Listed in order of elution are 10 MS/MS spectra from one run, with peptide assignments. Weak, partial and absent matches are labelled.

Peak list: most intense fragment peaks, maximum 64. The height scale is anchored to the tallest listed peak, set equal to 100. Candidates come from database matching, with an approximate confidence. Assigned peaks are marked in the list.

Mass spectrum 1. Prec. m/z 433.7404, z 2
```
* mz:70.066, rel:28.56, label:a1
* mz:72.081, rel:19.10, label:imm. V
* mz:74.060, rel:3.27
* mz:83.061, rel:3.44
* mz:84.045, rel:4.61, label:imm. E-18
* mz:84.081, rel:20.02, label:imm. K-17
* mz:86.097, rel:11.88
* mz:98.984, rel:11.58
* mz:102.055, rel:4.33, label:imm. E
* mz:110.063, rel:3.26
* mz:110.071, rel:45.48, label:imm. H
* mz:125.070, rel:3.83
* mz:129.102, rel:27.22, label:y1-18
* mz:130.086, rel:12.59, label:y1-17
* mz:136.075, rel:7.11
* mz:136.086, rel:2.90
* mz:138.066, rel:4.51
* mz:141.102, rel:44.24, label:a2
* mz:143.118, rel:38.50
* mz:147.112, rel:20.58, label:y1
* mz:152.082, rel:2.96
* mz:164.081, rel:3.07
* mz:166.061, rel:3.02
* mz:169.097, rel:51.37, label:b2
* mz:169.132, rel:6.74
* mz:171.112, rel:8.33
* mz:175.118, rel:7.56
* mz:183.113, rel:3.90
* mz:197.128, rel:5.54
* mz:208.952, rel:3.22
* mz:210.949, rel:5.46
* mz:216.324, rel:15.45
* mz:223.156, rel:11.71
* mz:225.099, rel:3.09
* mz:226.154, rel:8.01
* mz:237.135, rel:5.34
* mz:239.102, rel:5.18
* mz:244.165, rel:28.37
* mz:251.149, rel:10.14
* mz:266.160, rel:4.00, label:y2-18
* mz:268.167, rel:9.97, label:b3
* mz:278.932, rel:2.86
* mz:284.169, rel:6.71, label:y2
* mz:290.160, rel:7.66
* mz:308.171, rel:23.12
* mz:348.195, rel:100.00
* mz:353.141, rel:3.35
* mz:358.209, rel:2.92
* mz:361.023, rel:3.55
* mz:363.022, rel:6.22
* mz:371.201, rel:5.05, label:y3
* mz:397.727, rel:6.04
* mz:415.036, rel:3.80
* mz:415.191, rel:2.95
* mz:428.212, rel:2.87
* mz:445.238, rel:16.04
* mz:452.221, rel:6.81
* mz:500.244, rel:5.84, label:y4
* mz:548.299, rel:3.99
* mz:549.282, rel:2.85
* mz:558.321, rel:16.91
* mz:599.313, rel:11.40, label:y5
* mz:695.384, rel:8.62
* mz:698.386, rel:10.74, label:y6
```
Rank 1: (+26)-AAVVESHK (medium, 80%) or none of these (very low, 20%)

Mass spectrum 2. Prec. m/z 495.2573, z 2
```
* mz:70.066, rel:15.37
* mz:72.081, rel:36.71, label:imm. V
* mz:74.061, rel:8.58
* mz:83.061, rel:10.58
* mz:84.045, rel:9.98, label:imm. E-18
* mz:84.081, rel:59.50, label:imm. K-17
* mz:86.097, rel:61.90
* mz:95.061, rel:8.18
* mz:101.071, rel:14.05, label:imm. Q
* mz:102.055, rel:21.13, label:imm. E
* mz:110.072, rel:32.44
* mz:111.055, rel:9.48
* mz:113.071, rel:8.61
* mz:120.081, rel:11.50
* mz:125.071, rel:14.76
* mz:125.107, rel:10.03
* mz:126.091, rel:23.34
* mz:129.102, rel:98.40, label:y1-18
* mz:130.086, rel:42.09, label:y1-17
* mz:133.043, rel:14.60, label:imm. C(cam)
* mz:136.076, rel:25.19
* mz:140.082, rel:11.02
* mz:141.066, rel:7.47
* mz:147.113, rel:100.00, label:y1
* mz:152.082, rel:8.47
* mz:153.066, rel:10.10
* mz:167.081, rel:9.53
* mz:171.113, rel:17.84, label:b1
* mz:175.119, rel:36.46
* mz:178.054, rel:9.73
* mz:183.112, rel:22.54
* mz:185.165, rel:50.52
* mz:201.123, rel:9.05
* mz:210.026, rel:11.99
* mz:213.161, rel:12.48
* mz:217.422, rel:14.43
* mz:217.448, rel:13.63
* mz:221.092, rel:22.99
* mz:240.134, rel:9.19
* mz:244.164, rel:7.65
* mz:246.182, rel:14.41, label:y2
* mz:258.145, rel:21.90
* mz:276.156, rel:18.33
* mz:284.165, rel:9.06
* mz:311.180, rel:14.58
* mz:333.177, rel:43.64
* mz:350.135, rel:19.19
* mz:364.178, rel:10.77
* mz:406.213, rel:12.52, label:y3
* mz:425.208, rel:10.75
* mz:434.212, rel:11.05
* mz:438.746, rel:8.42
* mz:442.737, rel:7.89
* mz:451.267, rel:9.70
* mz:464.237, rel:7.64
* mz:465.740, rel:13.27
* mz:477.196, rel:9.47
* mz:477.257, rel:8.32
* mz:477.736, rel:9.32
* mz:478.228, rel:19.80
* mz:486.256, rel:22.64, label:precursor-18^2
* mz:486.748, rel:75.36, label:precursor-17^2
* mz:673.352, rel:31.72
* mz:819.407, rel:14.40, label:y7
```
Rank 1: (ac)-KGQEVC(cam)VK (fairly high, 85%) or K(ac)GQEVC(cam)VK (very low, 5%)
The site of the modification is ambiguous.
Explained intensity: 41%
From protein: Eukaryotic translation initiation factor 5B (Eif5b, Q05D44)

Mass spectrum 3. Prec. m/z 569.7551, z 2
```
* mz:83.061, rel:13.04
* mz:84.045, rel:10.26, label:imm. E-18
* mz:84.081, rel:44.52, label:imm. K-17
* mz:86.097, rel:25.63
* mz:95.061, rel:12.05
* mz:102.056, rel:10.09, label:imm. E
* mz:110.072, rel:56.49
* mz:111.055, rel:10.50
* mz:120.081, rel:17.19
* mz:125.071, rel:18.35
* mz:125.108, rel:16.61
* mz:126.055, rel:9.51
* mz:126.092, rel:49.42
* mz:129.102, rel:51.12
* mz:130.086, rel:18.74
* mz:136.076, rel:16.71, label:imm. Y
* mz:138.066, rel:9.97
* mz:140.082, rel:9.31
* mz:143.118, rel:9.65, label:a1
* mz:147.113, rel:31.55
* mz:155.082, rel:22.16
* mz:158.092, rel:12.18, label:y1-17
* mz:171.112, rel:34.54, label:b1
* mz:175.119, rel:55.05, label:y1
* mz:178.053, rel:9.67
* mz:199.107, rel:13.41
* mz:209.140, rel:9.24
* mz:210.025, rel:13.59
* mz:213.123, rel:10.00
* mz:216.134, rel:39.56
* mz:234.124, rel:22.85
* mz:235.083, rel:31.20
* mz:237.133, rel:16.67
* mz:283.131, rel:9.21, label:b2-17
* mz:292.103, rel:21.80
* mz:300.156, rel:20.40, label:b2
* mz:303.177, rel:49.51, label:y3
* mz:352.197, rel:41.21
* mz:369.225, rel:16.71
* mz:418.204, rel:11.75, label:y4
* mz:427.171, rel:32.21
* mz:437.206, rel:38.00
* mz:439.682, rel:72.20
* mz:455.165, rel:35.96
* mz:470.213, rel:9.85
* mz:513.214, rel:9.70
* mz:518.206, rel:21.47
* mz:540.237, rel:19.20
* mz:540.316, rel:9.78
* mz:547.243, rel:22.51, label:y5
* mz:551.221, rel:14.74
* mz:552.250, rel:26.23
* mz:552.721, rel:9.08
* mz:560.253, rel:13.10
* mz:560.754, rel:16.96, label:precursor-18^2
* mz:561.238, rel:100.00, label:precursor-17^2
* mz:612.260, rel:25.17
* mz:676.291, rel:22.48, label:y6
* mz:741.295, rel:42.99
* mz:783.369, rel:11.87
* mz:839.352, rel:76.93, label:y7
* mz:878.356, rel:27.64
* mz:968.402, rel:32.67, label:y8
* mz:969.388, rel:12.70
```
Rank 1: (ac)-KEYEEDGAR (fairly high, 85%) or none of these (very low, 15%)
Explained intensity: 35%
From protein: Alpha-centractin (Actr1a, P61164)

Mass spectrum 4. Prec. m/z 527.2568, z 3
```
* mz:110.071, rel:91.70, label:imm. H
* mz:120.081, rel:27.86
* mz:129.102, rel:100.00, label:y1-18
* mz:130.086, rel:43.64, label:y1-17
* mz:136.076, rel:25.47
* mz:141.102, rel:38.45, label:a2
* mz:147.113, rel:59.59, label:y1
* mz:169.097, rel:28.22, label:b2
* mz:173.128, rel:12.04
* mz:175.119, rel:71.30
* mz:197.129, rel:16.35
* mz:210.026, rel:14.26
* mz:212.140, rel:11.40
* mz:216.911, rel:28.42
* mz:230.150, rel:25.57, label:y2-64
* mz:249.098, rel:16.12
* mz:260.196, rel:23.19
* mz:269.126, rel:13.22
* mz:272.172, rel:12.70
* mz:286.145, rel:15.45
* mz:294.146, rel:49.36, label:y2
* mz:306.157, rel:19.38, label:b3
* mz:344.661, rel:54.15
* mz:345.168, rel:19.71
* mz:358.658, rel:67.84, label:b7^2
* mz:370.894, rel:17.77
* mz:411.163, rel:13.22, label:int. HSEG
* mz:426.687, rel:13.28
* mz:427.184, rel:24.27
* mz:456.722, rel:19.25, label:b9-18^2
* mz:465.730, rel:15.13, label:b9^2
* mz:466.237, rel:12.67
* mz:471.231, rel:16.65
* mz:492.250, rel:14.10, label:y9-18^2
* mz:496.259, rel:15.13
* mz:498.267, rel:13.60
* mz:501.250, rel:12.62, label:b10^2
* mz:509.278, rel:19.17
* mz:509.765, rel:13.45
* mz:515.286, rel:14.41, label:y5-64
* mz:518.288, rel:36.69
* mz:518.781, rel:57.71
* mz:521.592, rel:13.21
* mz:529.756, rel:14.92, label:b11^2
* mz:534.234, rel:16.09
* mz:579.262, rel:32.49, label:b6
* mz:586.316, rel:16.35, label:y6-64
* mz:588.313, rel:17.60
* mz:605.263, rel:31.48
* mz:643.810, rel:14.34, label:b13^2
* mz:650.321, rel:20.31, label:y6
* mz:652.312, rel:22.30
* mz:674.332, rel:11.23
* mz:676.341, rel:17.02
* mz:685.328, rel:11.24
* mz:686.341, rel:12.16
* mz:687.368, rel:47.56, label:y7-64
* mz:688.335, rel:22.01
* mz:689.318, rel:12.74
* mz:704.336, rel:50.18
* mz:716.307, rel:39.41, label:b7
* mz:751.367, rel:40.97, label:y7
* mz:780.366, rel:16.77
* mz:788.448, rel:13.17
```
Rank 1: (+26)-AAHSEGHITAGLDM(ox)K (fairly high, 85%) or none of these (very low, 15%)
Explained intensity: 49%
From protein: T-complex protein 1 subunit beta (Cct2, P80314)

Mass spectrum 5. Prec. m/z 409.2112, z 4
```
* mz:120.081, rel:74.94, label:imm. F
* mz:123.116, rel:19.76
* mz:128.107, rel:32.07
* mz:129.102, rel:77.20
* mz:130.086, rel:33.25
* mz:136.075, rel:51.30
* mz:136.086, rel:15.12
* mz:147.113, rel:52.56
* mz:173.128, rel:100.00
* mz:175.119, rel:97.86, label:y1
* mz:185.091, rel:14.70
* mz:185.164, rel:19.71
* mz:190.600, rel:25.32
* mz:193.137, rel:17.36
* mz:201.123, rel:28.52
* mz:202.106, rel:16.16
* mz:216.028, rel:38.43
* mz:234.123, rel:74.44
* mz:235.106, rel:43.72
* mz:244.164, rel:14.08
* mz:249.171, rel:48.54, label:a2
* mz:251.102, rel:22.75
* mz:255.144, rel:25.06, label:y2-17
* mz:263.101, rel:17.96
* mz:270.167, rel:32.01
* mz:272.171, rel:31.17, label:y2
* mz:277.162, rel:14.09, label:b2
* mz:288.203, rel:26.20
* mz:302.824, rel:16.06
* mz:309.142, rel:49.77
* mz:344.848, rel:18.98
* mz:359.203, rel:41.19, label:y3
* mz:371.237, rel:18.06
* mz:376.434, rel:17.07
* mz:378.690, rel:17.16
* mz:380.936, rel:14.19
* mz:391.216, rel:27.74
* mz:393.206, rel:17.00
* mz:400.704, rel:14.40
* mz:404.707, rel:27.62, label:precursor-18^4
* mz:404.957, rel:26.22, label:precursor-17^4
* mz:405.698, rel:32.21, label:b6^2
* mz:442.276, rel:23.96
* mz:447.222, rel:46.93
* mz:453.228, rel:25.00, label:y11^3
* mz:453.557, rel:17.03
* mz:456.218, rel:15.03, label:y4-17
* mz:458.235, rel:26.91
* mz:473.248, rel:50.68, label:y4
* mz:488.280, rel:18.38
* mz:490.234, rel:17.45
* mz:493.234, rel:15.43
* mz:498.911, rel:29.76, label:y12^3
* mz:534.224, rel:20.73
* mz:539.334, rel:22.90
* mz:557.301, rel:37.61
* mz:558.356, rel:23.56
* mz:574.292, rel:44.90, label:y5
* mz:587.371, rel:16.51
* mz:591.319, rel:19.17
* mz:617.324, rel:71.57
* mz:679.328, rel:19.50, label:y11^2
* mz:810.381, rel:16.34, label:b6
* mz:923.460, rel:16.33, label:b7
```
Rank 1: (+26)-IHFDRDLHTNSPR (fairly high, 85%) or none of these (very low, 15%)
Explained intensity: 32%
From protein: Phosphatidylserine decarboxylase proenzyme, mitochondrial (Pisd, Q8BSF4)

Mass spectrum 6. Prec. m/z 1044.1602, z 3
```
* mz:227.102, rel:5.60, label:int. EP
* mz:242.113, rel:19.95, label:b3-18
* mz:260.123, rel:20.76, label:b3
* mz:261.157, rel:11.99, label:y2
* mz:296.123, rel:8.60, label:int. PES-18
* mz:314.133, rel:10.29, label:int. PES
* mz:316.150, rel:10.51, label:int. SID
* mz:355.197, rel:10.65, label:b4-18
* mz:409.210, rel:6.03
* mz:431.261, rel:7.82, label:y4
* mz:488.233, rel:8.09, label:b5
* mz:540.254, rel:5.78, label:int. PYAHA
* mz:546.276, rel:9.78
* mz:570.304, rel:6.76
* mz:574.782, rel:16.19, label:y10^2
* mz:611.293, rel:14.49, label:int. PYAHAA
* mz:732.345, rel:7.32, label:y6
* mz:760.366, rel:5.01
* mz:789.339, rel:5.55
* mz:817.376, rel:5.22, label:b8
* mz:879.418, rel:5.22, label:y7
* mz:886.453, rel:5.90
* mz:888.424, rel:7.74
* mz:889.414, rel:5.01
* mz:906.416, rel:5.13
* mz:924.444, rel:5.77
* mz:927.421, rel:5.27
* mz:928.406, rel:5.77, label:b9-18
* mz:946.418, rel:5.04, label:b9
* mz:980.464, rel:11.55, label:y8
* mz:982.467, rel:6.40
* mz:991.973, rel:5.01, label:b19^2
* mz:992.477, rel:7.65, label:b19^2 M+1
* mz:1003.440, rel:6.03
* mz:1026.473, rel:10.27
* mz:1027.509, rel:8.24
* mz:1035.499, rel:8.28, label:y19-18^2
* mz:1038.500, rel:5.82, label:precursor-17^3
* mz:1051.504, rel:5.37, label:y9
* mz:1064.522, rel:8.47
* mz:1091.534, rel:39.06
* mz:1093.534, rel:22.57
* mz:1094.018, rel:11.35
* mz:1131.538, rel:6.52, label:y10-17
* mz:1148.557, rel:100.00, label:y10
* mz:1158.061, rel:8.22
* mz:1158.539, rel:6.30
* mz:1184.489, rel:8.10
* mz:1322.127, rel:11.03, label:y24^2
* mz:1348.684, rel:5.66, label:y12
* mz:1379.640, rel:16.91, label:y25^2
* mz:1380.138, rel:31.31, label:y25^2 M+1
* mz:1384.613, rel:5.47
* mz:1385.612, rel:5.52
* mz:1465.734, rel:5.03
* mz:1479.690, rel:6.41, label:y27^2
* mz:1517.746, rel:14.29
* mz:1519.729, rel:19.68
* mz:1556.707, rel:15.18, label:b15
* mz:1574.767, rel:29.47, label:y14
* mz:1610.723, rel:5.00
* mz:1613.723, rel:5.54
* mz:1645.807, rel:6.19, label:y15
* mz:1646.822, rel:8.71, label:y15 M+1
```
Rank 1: TASIDSNQEPYAHAAPESIPATFED(cam)AVNK (low, 45%) or TASIDSNQEPYAHAAPESIPATFE(cam)DAVNK (very low, 30%) or none of these (very low, 25%)
The site of the modification is ambiguous.

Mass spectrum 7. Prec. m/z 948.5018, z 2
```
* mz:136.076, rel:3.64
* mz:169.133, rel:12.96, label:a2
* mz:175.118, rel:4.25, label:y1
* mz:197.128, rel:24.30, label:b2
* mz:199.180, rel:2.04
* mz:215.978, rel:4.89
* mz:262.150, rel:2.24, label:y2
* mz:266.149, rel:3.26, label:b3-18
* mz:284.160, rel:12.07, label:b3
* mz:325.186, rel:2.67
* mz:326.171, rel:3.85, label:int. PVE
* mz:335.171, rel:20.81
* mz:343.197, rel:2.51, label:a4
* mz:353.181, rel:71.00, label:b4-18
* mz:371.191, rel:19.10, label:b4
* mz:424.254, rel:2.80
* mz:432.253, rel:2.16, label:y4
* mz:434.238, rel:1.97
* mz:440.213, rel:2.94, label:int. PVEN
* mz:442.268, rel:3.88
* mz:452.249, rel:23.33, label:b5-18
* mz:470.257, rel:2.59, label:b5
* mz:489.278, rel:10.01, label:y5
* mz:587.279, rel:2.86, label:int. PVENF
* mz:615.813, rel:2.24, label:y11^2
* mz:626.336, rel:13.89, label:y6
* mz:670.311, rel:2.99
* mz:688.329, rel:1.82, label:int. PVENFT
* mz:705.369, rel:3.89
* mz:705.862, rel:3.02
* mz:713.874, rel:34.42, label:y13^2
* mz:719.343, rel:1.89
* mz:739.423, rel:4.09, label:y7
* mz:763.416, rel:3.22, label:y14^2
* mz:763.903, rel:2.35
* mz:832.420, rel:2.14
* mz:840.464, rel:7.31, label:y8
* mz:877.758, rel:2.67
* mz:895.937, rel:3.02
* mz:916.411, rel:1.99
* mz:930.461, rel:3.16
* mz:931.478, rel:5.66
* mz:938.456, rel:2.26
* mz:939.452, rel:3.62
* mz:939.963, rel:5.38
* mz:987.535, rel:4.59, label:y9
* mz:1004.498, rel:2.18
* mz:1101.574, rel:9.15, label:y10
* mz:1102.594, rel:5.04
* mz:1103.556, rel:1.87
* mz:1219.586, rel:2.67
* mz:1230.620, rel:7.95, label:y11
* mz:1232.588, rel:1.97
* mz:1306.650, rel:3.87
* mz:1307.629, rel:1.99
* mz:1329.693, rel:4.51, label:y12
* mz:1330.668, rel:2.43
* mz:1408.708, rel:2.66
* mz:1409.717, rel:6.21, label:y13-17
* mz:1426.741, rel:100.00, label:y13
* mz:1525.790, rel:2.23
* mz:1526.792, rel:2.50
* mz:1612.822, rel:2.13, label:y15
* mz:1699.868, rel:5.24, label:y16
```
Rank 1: (+26)-VASSVPVENFTIHGGLSR (fairly high, 90%)
Explained intensity: 78%
From protein: 2-oxoglutarate dehydrogenase complex component E1 (Ogdh, Q60597)

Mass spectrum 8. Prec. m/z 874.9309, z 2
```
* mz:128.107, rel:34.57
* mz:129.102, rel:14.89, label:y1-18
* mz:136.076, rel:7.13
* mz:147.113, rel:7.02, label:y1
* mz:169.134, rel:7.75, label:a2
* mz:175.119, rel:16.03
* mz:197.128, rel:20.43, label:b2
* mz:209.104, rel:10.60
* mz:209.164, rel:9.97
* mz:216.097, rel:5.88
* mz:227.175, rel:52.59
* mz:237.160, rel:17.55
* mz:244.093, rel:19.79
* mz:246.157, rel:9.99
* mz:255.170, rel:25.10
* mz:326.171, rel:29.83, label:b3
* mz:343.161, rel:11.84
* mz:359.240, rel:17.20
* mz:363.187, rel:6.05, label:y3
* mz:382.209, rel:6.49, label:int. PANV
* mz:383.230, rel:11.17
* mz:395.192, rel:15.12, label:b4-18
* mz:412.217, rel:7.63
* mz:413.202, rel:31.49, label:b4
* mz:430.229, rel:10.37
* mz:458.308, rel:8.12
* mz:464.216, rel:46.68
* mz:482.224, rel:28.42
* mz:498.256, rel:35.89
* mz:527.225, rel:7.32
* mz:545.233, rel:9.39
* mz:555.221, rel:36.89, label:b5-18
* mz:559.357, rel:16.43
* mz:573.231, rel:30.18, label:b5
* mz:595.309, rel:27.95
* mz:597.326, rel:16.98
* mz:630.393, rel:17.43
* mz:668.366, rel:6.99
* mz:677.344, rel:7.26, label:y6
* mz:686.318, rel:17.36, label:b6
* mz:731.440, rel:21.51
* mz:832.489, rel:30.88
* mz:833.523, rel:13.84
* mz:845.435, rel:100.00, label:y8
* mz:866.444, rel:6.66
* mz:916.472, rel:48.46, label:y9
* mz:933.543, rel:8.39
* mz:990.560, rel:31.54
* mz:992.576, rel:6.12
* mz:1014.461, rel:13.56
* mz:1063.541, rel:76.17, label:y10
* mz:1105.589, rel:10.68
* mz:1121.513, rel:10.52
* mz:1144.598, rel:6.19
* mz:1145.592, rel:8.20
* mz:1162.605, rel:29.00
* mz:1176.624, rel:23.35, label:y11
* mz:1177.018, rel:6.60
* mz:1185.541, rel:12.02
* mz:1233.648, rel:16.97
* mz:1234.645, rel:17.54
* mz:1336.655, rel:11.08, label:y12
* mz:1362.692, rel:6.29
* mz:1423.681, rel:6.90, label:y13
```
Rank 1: (+26)-LGESC(cam)IFAPANVTSEK (fairly high, 90%)
Explained intensity: 40%
From protein: 3-hydroxyacyl-CoA dehydrogenase type-2 (Hsd17b10, O08756)

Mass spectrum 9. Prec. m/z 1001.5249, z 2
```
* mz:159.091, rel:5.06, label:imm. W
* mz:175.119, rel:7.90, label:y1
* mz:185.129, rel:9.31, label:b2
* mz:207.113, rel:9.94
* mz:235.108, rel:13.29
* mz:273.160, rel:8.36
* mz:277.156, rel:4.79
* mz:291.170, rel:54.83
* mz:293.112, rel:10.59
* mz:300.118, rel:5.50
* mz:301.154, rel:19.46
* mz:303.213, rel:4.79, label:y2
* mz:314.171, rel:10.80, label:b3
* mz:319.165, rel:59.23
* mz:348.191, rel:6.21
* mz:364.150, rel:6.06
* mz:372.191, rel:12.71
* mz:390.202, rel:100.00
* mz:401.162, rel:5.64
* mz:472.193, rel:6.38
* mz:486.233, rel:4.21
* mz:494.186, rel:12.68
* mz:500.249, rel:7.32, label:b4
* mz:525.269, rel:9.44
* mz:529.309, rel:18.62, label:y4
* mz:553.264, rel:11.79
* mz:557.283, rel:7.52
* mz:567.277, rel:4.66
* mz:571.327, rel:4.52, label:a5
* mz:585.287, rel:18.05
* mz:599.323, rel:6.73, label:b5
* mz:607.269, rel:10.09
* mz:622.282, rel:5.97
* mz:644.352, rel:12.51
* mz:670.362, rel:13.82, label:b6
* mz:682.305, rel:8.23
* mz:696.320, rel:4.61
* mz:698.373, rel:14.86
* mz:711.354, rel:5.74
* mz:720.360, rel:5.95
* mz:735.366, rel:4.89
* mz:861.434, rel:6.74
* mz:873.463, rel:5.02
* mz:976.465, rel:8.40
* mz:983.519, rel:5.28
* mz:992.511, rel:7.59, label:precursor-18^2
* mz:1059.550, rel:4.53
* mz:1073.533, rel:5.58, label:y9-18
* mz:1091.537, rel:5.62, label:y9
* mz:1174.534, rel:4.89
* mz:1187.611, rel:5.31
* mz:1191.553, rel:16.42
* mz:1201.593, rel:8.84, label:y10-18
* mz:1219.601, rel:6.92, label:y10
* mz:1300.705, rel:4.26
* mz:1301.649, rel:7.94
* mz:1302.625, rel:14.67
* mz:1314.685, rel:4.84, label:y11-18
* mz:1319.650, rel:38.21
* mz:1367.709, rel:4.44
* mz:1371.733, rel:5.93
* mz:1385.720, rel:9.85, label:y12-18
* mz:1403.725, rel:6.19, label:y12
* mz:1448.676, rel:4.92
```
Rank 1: LAEWVAIQSVSAW(diox)PEKR (low, 45%) or none of these (low, 55%)

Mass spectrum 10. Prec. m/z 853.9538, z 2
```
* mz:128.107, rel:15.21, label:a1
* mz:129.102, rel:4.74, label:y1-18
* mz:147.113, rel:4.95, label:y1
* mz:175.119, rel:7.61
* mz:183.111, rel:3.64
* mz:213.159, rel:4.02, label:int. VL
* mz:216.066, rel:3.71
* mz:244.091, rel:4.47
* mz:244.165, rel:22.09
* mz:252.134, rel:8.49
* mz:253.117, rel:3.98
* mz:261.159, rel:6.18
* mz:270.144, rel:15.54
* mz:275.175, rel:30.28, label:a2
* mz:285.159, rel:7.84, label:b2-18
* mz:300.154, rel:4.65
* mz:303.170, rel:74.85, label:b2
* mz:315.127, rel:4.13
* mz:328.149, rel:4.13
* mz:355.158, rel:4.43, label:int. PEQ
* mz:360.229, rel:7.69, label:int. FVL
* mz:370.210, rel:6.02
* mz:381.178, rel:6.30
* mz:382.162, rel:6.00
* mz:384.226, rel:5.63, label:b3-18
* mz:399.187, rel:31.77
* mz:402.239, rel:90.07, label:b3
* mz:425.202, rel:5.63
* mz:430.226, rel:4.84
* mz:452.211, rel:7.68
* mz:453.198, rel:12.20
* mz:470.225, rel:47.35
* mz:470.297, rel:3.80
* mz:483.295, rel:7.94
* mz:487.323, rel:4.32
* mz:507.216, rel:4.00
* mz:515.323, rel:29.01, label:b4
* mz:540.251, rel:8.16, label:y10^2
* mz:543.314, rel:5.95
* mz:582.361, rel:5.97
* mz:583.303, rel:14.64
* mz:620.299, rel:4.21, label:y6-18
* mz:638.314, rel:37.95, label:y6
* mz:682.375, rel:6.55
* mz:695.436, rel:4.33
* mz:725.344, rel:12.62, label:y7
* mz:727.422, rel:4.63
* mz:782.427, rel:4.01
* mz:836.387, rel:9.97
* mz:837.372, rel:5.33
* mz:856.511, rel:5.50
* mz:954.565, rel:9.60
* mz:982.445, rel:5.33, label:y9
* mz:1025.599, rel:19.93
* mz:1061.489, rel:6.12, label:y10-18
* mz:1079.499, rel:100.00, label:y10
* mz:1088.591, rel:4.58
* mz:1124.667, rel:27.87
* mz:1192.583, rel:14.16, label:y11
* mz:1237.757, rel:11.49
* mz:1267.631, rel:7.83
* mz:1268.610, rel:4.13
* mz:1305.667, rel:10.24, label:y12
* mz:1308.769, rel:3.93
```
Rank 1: (ac)-LFVLLPEQSPGSYSK (medium, 80%) or none of these (very low, 20%)

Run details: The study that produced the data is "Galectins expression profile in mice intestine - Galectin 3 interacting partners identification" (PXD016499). Origin (species): Mus musculus. Conditions of this sample: strain: C57BL/6; material: jejunum enterocytes. Peptides were generated by digestion with trypsin. Fragmentation | HCD.